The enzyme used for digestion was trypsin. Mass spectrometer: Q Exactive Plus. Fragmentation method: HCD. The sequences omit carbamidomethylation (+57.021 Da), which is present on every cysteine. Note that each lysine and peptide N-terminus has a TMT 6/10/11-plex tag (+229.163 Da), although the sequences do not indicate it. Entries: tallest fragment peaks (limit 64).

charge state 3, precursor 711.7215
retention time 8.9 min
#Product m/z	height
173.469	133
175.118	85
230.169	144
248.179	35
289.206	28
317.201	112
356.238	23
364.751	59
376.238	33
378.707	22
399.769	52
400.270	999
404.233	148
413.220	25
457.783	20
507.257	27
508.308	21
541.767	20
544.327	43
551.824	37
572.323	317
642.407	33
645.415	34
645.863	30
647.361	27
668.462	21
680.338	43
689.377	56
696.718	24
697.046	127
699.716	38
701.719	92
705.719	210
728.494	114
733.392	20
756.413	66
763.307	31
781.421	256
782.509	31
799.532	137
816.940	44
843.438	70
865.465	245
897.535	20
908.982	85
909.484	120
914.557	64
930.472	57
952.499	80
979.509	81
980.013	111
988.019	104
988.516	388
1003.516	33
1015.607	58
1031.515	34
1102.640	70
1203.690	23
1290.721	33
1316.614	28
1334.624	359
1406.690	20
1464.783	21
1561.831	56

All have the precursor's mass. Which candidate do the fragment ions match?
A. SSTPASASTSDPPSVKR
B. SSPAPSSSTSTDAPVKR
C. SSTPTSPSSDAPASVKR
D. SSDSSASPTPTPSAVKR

The answer is B, SSPAPSSSTSTDAPVKR. The number of matched b and y ions is 6 for A, 30 for B, 6 for C and 6 for D.

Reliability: confident, 99%
Fragment annotation: 175.118: y1; 728.494: y4; 364.751: y4(2+); 799.532: y5; 400.270: y5(2+); 914.557: y6; 457.783: y6(2+); 1015.607: y7; 508.308: y7(2+); 1102.640: y8; 551.824: y8(2+); 1203.690: y9; 1290.721: y10; 645.863: y10(2+); 689.377: y11(2+); 1464.783: y12; 1561.831: y13; 781.421: y13(2+); 816.940: y14(2+); 865.465: y15(2+); 908.982: y16(2+); 317.201: b1; 404.233: b2; 572.323: b4; 756.413: b6; 843.438: b7; 930.472: b8; 1031.515: b9; 1334.624: b12; 980.013: b16(2+); 356.238: y4-NH3(2+); 782.509: y5-NH3; 897.535: y6-NH3; 1316.614: b12-H2O; 289.206: a1; 376.238: a2; 544.327: a4; 1003.516: a9; 705.719: parent-H2O(3+); 230.169: intact tag; 909.484: y16(2+) M+1